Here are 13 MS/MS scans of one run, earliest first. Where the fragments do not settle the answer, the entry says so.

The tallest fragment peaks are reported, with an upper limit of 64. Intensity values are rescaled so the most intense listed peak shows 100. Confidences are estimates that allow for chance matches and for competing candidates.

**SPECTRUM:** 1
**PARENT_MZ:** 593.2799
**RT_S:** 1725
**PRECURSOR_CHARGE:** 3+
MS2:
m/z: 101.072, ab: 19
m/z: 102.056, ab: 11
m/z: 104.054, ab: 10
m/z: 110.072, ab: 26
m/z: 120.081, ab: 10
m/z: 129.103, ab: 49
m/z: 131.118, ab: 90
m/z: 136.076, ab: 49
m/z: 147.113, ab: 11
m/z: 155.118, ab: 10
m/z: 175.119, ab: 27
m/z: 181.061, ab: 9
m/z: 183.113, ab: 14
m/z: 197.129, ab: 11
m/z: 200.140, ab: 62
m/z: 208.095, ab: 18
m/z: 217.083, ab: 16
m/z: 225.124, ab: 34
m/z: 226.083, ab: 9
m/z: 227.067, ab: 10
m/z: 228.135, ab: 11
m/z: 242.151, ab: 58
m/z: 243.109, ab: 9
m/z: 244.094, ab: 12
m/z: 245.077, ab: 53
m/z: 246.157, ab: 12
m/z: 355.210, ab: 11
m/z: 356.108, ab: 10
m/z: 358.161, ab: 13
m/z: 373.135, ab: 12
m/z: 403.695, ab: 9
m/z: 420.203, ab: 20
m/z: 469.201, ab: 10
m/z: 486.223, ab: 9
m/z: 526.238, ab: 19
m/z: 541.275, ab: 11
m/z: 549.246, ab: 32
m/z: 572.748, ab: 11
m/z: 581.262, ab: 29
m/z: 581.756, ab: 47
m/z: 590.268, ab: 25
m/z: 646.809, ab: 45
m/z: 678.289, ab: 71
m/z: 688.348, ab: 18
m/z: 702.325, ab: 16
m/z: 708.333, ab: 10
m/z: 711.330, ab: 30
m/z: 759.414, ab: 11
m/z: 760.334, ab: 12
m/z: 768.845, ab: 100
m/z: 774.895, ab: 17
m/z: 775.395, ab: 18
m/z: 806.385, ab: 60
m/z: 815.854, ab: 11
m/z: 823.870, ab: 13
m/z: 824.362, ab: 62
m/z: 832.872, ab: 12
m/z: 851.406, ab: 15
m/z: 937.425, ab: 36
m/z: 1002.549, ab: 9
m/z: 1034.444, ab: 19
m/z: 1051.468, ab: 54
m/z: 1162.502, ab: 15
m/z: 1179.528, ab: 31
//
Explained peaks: -
ID: unknown

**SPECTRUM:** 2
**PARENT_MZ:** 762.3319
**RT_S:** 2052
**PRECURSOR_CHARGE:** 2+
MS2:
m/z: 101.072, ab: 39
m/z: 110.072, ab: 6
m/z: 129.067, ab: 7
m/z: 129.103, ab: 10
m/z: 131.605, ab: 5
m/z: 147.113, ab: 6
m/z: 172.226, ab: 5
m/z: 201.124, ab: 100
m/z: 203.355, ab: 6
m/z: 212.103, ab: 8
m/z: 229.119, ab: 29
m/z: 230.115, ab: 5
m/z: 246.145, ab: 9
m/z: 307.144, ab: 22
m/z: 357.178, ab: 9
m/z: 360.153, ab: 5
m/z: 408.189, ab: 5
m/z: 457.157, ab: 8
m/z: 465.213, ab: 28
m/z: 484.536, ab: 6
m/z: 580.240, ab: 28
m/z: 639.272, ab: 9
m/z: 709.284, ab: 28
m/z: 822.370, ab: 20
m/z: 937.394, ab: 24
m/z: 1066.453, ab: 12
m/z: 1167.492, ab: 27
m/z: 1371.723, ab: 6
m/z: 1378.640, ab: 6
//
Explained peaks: {"201.124": "a2", "101.072": "imm(Q)", "229.119": "b2", "465.213": "y4", "580.240": "y5", "709.284": "y6", "1167.492": "y10", "937.394": "y8", "307.144": "y2", "822.370": "y7", "129.103": "y1-18", "639.272": "y11-18^2", "357.178": "b3", "212.103": "int(QT-18)", "147.113": "y1", "408.189": "y3", "230.115": "int(QT)"}
ID: DIQTEDLEDGTC[+57.0215]K (99%)
Bonds covered: 10 of 12; Stretches of unproven order: D1-I2, T4-E5

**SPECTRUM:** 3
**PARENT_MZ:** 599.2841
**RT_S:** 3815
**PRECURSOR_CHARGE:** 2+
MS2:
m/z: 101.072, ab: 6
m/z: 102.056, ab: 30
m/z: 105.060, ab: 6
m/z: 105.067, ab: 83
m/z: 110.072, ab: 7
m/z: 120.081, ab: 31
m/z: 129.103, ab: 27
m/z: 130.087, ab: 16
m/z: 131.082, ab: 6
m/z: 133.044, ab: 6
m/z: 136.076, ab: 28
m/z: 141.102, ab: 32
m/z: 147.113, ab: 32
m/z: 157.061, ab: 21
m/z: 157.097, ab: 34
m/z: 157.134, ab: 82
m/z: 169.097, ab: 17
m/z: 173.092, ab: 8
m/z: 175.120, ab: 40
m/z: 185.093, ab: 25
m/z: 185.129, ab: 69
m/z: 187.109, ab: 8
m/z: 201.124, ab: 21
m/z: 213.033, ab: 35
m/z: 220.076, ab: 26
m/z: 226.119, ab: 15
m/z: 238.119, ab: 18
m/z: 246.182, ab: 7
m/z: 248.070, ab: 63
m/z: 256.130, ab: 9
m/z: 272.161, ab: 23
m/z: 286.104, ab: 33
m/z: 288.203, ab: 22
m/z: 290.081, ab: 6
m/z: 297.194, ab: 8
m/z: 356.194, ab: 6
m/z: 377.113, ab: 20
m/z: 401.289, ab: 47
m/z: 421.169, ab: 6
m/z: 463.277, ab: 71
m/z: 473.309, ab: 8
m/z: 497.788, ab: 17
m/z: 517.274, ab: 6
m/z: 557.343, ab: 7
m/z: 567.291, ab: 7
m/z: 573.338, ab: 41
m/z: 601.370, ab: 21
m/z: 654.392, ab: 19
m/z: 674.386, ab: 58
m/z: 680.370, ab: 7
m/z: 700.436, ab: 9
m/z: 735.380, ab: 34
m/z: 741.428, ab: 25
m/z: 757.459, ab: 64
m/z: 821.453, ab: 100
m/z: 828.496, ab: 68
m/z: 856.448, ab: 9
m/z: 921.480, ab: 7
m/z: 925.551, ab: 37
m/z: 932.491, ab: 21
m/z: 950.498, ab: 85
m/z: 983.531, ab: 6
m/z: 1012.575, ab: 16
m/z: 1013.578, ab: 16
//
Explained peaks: {"821.453": "y7", "950.498": "y8", "248.070": "b2", "674.386": "y6", "401.289": "y3", "573.338": "y5", "175.120": "y1", "120.081": "imm(F)", "102.056": "imm(E)", "220.076": "a2", "288.203": "y2", "932.491": "y8-18", "377.113": "b3", "133.044": "imm(C(cam))"}
ID: SC[+57.0215]EFTGDILR (99%)
Bonds covered: 7 of 9; Stretches of unproven order: S1-C2, G6-D7

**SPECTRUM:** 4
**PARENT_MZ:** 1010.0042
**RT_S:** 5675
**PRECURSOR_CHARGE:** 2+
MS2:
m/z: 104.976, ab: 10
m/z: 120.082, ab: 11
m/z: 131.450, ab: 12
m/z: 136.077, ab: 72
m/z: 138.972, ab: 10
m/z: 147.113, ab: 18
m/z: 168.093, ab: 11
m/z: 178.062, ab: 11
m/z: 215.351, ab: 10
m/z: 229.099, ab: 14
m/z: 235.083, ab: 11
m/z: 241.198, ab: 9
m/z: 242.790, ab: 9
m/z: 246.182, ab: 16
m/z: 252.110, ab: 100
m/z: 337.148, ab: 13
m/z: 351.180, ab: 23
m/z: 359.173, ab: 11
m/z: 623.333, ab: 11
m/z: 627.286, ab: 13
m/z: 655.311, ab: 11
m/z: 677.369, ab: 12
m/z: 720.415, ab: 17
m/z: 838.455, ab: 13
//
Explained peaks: {"252.110": "b2", "351.180": "b3", "147.113": "y1", "720.415": "y6", "246.182": "y2", "627.286": "b5", "120.082": "imm(F)", "623.333": "y12-18^2"}
ID: [+57.0215]-GHVFEESQVAGTPMFVVK (25%); or GH[+57.0215]VFEESQVAGTPMFVVK (10%)

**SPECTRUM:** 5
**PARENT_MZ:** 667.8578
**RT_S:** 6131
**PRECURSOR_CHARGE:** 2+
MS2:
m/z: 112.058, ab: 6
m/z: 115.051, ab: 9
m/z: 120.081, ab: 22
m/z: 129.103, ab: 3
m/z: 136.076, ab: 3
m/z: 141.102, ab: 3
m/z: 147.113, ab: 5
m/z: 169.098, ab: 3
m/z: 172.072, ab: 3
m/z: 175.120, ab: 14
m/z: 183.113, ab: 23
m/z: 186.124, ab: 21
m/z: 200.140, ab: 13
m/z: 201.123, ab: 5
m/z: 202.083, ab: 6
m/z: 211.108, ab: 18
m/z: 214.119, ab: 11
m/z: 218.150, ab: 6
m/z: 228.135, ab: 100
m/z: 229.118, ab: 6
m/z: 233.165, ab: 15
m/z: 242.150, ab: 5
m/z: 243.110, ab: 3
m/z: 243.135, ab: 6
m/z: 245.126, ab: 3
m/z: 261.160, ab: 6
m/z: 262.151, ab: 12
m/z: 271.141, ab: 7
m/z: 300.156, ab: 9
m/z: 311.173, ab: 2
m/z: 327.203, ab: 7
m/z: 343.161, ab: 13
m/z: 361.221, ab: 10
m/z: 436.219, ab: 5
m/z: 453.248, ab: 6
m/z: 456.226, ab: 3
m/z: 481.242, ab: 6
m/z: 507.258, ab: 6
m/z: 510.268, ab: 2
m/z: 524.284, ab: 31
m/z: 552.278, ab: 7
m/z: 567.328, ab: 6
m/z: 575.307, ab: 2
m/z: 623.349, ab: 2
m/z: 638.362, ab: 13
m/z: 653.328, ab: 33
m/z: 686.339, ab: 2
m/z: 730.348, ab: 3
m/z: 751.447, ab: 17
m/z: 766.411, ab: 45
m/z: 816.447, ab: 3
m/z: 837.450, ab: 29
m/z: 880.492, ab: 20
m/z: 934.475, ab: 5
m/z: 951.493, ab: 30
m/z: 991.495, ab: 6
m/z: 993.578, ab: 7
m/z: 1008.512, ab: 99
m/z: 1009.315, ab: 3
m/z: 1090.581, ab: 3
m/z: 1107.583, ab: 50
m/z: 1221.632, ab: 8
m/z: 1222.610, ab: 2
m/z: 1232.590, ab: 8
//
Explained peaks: {"228.135": "b2", "1008.512": "y9", "1107.583": "y10", "766.411": "y6", "653.328": "y5", "524.284": "y4", "951.493": "y8", "837.450": "y7", "186.124": "int(NV-28)", "211.108": "b2-17", "175.120": "y1", "200.140": "a2", "262.151": "y2", "214.119": "int(NV)", "361.221": "y3", "1221.632": "y11", "552.278": "b6-17", "271.141": "int(NVG)", "327.203": "b3", "243.135": "int(LE)", "507.258": "y4-17", "481.242": "b5-17", "991.495": "y9-17", "934.475": "y8-17", "172.072": "int(GN)", "136.076": "imm(Y)", "245.126": "y2-17", "243.110": "int(GNA)"}
ID: INVGNALEYVSR (99%)
Bonds covered: 11 of 11; Stretches of unproven order: none

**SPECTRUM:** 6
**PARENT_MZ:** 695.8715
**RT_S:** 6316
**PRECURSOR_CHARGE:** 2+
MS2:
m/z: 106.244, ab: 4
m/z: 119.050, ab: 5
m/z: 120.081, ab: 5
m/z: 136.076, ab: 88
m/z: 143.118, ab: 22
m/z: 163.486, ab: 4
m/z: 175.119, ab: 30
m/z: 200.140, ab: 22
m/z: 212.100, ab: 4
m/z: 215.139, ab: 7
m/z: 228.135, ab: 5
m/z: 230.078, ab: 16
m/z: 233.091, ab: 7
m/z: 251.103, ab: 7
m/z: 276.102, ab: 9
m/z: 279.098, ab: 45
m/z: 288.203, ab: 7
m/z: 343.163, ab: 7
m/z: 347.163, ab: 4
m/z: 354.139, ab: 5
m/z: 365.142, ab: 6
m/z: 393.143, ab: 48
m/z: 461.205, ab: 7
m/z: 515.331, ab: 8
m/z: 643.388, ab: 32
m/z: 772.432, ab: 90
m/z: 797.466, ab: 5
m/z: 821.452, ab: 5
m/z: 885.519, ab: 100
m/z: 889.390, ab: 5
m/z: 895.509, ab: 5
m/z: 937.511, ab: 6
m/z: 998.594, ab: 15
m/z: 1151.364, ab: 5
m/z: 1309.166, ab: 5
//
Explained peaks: {"885.519": "y7", "772.432": "y6", "136.076": "imm(Y)", "393.143": "b3", "279.098": "b2", "643.388": "y5", "175.119": "y1", "200.140": "int(NL-28)", "230.078": "int(DN)", "998.594": "y8", "515.331": "y4", "251.103": "a2", "343.163": "int(DNL)", "288.203": "y2", "365.142": "a3", "228.135": "int(NL)"}
ID: YDNLLEQNLIR (99%)
Bonds covered: 8 of 10; Stretches of unproven order: Y1-D2, N8-L9

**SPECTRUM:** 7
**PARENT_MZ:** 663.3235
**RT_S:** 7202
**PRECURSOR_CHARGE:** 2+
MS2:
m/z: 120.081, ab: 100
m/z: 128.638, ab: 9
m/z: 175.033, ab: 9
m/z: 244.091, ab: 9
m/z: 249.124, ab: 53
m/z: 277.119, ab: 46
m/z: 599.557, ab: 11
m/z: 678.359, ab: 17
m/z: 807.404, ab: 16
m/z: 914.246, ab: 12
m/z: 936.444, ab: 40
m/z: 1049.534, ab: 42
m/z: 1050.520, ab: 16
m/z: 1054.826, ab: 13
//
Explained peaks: {"120.081": "imm(F)", "249.124": "a2", "277.119": "b2", "1049.534": "y8", "936.444": "y7", "678.359": "y5", "807.404": "y6"}
ID: FELEEQDLFR (90%)
Bonds covered: 4 of 9; Stretches of unproven order: F1-E2, Q6-R10

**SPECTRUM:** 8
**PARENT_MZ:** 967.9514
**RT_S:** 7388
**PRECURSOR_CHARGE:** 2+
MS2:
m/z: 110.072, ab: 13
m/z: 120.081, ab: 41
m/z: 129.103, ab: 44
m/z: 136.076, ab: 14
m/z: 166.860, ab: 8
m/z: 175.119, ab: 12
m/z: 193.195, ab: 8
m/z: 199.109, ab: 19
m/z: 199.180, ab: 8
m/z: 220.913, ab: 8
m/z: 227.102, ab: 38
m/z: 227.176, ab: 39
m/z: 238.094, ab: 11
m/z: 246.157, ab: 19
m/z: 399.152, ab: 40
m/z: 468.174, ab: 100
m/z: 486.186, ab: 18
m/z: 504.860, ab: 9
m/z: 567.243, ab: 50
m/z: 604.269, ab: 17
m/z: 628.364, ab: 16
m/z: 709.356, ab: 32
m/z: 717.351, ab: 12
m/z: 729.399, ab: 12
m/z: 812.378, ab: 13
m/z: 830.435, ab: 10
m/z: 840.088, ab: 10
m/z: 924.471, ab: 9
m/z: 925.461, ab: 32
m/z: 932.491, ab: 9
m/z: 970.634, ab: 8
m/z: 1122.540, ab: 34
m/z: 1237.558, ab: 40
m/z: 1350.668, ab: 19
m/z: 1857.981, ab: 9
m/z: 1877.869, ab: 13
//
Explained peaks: {"468.174": "b5-18", "567.243": "b6-18", "399.152": "b4", "1237.558": "y10", "227.176": "int(LI)", "227.102": "b2", "1122.540": "y9", "246.157": "y2", "199.109": "a2", "1350.668": "y11", "486.186": "b5", "604.269": "y5", "136.076": "imm(Y)", "717.351": "y6", "175.119": "y1", "830.435": "y7", "199.180": "int(LI-28)"}
ID: [+26.0157]-AEDGSVIDYELIDQDAR (90%)
Bonds covered: 11 of 16; Stretches of unproven order: A1-E2, D3-G4, Y9-E10, D13-D15

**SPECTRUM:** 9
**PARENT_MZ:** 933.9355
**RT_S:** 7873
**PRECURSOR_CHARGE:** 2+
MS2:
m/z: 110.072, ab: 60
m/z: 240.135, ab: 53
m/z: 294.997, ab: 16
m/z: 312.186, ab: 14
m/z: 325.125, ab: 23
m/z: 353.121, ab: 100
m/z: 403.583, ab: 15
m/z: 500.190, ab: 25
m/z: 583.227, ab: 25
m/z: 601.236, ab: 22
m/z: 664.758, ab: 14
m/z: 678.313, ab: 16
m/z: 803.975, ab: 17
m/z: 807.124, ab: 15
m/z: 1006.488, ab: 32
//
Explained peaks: {"353.121": "b3", "110.072": "imm(H)", "1006.488": "y9", "500.190": "b4", "583.227": "b5-18", "325.125": "a3", "601.236": "b5", "678.313": "b12-18^2"}
ID: [+43.0058]-DGHFTLFAPTNEAFEK (40%)

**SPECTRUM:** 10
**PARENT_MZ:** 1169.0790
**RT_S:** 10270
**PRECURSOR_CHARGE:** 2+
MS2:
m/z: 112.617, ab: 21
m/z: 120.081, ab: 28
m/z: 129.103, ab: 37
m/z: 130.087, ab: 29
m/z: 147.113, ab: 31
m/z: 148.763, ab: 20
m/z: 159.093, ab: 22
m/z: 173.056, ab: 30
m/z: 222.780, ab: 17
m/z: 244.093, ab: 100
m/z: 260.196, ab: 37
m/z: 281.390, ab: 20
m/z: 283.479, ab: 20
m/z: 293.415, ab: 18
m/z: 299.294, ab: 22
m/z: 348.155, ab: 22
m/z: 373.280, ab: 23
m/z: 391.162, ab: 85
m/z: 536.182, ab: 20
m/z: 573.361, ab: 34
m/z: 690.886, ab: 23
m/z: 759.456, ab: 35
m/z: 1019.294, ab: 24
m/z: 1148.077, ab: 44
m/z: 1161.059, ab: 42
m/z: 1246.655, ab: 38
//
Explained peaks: {"244.093": "b2", "391.162": "b3", "1246.655": "y12", "260.196": "y2", "129.103": "y1-18", "759.456": "y7", "573.361": "y5", "147.113": "y1", "173.056": "b1", "130.087": "y1-17", "120.081": "imm(F)", "373.280": "y3"}
ID: [+43.0058]-EAFLNTEDKGDSLDSVEALIK (40%)

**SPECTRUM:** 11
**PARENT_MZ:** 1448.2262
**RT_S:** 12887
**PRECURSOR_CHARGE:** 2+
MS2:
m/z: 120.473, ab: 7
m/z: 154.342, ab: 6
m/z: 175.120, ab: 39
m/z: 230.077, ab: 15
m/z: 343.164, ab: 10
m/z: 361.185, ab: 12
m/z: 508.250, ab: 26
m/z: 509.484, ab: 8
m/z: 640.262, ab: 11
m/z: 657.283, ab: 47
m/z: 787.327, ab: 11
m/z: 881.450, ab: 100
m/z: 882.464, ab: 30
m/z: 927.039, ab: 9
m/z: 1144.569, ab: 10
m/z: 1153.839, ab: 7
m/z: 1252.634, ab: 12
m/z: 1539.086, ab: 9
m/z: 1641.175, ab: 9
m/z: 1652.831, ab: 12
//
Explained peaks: {"881.450": "y7", "657.283": "b6", "175.120": "y1", "508.250": "y4", "230.077": "b2", "361.185": "y3", "1652.831": "y13", "640.262": "b6-17", "787.327": "b7-17", "1144.569": "b10", "343.164": "b3"}
ID: [+57.0215]-GDLENAFLNLVQC[+57.0215]IQNKPLYFADR (35%)

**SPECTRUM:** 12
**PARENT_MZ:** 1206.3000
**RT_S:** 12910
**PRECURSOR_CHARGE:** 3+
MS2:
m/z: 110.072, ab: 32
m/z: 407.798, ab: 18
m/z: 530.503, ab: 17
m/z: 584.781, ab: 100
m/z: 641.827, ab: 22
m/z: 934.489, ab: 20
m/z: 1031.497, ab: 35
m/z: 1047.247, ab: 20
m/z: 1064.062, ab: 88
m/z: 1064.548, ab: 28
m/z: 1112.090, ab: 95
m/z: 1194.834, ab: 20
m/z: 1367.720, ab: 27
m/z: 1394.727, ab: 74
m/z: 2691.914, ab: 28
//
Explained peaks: -
ID: no peptide assigned

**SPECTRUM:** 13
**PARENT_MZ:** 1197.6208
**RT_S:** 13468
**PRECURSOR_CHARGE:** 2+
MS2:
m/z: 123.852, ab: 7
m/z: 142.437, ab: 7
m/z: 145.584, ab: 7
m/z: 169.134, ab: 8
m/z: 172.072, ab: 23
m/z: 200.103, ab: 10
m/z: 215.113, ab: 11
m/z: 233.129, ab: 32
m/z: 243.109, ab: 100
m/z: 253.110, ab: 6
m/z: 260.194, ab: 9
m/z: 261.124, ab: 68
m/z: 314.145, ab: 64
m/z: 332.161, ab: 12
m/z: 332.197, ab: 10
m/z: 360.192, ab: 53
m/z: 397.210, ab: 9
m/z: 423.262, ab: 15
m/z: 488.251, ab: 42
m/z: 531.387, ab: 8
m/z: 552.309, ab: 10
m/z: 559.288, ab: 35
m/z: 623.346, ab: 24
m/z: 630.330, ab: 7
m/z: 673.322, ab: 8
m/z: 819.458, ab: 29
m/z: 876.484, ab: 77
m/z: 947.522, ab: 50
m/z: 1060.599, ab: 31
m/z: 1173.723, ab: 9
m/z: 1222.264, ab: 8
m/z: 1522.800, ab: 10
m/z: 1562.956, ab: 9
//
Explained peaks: {"243.109": "b3", "876.484": "y8", "261.124": "int(PY)", "314.145": "b4", "360.192": "int(PYV)", "947.522": "y9", "488.251": "int(PYVQ)", "559.288": "int(PYVQA)", "233.129": "int(PY-28)", "1060.599": "y10", "819.458": "y7", "623.346": "y5", "172.072": "b2", "423.262": "y3", "332.161": "int(APY)", "215.113": "a3", "200.103": "int(QA)", "1522.800": "y14", "552.309": "y4", "260.194": "y2", "397.210": "int(PVAE)", "673.322": "b7"}
ID: [+43.0058]-AGAAPYVQAFDSLLAGPVAEYLK (85%)
Bonds covered: 13 of 22; Stretches of unproven order: A1-G2, P5-V7, Q8-A9, F10-L13, P17-V18, L22-K23

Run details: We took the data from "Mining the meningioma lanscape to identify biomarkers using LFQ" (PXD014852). Source organism: Homo sapiens. Snap-frozen tissue washed in PBS, lysed in 8 M urea with sonication, trypsin digested, C18 cleanup; 1 µg peptides on nano-LC Q Exactive, 240 min gradient, label-free DDA. Experimental condition: material: brain tumor tissue; clinical group: meningioma. Digestion: trypsin. Instrument used: Q Exactive. Fragmentation used: HCD.